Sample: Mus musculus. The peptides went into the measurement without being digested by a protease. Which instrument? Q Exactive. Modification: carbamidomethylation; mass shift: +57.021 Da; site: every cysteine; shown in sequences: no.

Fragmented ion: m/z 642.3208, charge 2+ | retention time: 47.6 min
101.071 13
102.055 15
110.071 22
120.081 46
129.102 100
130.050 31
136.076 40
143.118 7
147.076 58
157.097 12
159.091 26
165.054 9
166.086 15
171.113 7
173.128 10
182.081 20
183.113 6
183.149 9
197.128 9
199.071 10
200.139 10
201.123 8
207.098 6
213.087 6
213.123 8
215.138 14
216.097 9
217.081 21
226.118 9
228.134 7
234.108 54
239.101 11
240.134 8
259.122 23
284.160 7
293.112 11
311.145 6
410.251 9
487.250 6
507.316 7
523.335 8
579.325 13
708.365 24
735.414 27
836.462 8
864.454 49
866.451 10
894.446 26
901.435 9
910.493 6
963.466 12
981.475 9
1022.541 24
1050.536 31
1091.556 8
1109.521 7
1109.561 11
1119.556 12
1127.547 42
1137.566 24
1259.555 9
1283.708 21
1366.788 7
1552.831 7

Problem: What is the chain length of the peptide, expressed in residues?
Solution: Residue count: 11.

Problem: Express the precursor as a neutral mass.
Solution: Applying (m/z − 1.00728) × 2 yields 1282.627 Da.

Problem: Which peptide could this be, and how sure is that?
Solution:
* GVPRLPDEWSQ	0.99

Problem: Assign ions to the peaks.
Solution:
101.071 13 immonium Q
102.055 15 immonium E
110.071 22 unknown
120.081 46 unknown
129.102 100 a2
130.050 31 y1-NH3
136.076 40 unknown
143.118 7 unknown
147.076 58 y1
157.097 12 b2
159.091 26 immonium W
165.054 9 unknown
166.086 15 unknown
171.113 7 unknown
173.128 10 unknown
182.081 20 unknown
183.113 6 unknown
183.149 9 unknown
197.128 9 internal VP
199.071 10 unknown
200.139 10 unknown
201.123 8 unknown
207.098 6 unknown
213.087 6 internal PD
213.123 8 unknown
215.138 14 unknown
216.097 9 y2-H2O
217.081 21 y2-NH3
226.118 9 unknown
228.134 7 unknown
234.108 54 y2
239.101 11 unknown
240.134 8 unknown
259.122 23 unknown
284.160 7 unknown
293.112 11 unknown
311.145 6 unknown
410.251 9 b4
487.250 6 unknown
507.316 7 unknown
523.335 8 b5
579.325 13 internal PRLPD
708.365 24 internal PRLPDE
735.414 27 b7
836.462 8 a8
864.454 49 b8
866.451 10 unknown
894.446 26 unknown
901.435 9 unknown
910.493 6 unknown
963.466 12 unknown
981.475 9 unknown
1022.541 24 a9
1050.536 31 b9
1091.556 8 unknown
1109.521 7 unknown
1109.561 11 unknown
1119.556 12 b10-H2O
1127.547 42 y9
1137.566 24 b10
1259.555 9 unknown
1283.708 21 unknown
1366.788 7 unknown
1552.831 7 unknown

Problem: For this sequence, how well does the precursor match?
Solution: The mass error is -2.8 ppm, as the calculated m/z is 642.3226.

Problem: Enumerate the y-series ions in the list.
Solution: y1, y2 and y9.

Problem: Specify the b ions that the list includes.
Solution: b2, b4, b5, b7, b8, b9 and b10.

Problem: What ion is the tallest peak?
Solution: The ion at m/z 129.102 is a2, corresponding to the first 2 residues (GV), charge 1+, minus CO.